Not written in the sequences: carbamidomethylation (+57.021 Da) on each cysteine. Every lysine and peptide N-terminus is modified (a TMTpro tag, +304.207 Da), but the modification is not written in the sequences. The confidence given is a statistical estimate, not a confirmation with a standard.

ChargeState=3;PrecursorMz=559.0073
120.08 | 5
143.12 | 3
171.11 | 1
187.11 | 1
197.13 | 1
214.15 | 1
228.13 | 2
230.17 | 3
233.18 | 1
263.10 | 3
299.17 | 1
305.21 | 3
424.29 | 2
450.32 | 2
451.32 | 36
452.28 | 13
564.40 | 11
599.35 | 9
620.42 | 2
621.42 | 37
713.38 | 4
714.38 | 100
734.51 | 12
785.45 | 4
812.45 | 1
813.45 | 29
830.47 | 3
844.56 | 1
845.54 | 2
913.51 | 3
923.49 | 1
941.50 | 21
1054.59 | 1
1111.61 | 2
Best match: FFDVQLGIK
Reliability: 99%
Competing matches: -
Elemental formula: C68[13C]14H129N13[15N]4O19; Theoretical neutral mass: 1674.0002 Da; Matched intensity: 94%; Bond coverage: 8 of 8; Precursor neutral mass: 1674.000 Da; Stretches of unproven order: none
Annotation:
m/z 714.38: b3
m/z 621.42: y3
m/z 451.32: y1
m/z 813.45: b4
m/z 941.50: b5
m/z 452.28: b1
m/z 734.51: y4
m/z 564.40: y2
m/z 599.35: b2
m/z 120.08: immonium F
m/z 785.45: a4
m/z 913.51: a5
m/z 143.12: internal LG-28
m/z 305.21: intact tag
m/z 263.10: internal FD
m/z 1111.61: b7
m/z 228.13: internal VQ
m/z 845.54: y5-17
m/z 424.29: a1
m/z 1054.59: b6
m/z 299.17: internal QLG
m/z 923.49: b5-18
m/z 171.11: internal LG

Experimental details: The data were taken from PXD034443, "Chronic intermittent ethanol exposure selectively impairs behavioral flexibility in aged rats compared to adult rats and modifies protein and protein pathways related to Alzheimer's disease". Origin (species): Rattus norvegicus. The digest was prepared with trypsin. Acquisition was done on Q Exactive HF.